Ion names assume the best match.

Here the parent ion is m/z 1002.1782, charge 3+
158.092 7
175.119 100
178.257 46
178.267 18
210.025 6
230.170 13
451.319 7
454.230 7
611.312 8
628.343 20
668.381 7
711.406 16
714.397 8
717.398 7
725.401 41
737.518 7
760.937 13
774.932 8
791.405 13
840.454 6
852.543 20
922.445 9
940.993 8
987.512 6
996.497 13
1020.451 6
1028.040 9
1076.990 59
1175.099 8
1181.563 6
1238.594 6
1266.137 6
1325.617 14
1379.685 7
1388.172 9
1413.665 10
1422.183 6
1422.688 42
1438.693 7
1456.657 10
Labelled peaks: -
Peptide: no peptide assigned

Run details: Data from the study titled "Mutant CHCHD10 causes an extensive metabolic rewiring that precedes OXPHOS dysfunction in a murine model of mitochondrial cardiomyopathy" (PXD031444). The material is from Mus musculus. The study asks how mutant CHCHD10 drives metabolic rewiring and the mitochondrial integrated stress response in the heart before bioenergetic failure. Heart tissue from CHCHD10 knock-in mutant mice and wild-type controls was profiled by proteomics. Sample conditions: material: heart. Digestion of the proteins employed trypsin. The spectra come from Orbitrap Fusion Lumos, and fragmentation was by HCD.